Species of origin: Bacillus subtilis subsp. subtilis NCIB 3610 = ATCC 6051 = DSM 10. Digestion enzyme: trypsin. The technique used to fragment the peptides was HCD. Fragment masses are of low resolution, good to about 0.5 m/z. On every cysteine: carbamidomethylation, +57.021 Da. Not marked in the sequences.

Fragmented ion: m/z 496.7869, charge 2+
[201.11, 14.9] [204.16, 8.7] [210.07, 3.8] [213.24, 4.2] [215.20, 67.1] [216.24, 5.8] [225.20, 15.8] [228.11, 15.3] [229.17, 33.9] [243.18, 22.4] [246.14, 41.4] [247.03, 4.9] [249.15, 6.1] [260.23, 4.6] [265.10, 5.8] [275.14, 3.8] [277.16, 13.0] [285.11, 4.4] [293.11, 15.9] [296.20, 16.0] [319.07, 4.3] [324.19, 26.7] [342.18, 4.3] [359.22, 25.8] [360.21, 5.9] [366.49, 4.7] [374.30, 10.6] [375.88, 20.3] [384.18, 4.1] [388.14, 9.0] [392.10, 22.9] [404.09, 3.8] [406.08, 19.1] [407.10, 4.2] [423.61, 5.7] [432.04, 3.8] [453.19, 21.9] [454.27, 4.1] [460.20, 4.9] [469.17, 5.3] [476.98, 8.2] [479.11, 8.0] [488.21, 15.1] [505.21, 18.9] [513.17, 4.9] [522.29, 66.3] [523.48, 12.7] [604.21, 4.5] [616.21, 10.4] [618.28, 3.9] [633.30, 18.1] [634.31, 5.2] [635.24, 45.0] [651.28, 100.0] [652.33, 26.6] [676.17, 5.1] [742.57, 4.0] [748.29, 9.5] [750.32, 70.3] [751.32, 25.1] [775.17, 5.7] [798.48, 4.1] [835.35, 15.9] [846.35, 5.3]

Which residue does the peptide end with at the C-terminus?
K, lysine.

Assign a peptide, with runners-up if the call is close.
ELVEYLVK
Chance of being right: 0.99
Other candidates: nothing close

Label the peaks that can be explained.
651.28 y5 | 750.32 y6 | 215.20 a2 | 522.29 y4 | 246.14 y2 | 324.19 b3-H2O | 652.33 y5 isotope | 359.22 y3 | 751.32 y6 isotope | 243.18 b2 | 453.19 b4-H2O | 375.88 y6^2+ | 633.30 y5-H2O | 228.11 y2-H2O | 523.48 y4 isotope | 616.21 b5-H2O | 360.21 y3 isotope | 846.35 b7 | 454.27 b4-H2O isotope

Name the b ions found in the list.
b2 and b7.

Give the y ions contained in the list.
y2, y3, y4, y5 and y6.